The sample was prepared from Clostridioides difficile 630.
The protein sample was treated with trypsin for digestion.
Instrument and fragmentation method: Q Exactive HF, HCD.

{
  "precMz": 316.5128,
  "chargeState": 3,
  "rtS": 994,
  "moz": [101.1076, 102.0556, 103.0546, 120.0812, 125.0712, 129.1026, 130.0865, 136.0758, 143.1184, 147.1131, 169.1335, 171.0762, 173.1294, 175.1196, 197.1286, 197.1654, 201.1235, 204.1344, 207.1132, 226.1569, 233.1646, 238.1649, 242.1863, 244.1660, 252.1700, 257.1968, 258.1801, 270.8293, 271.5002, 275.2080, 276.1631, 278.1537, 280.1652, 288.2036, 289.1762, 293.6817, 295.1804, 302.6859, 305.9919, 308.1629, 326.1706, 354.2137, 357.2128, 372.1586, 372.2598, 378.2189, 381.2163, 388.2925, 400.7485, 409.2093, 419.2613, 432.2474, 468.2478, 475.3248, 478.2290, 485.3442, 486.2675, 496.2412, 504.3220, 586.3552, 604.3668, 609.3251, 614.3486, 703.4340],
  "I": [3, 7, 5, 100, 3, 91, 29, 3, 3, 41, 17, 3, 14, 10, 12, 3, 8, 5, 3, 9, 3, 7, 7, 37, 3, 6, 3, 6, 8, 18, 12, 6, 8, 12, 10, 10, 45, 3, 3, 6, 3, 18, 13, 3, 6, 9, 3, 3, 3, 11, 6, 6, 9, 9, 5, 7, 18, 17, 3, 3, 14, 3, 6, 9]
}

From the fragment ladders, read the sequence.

Precursor neutral mass is 946.517 Da (m/z 316.5128, charge state 3+).

Series: y; read from: C-terminus; start: water plus a proton (19.018):
y1 147.1131: +128.0953 = K
y2 275.2080: +128.0949 = K
y3 388.2925: +113.0845 = L/I
y4 475.3248: +87.0323 = S
y5 604.3668: +129.0420 = E
y6 703.4340: +99.0672 = V
MH+ minus the last y ion: 244.09 = maybe M(+15.99) + P; order not shown

These singly charged ions give only part of the sequence: <244.09>VESLKK. Each L may be isoleucine.

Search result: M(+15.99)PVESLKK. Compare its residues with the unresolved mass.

244.09: M(+15.99)P, 244.088 by calculation
Calculated mass 946.516 Da; observed 946.517 Da.

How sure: 0.99
Marked peaks: {"147.1131": "y(1)+", "275.2080": "y(2)+", "388.2925": "y(3)+", "475.3248": "y(4)+", "238.1649": "y(4)++", "604.3668": "y(5)+", "302.6859": "y(5)++", "703.4340": "y(6)+", "400.7485": "y(7)++", "129.1026": "y(1)-H2O+", "130.0865": "y(1)-NH3+", "257.1968": "y(2)-H2O+", "258.1801": "y(2)-NH3+", "586.3552": "y(5)-H2O+", "293.6817": "y(5)-H2O++", "280.1652": "b(3)-CH4SO+", "409.2093": "b(4)-CH4SO+", "496.2412": "b(5)-CH4SO+", "609.3251": "b(6)-CH4SO+", "295.1804": "p-CH4SO+++", "101.1076": "Imm-K", "102.0556": "Imm-E"}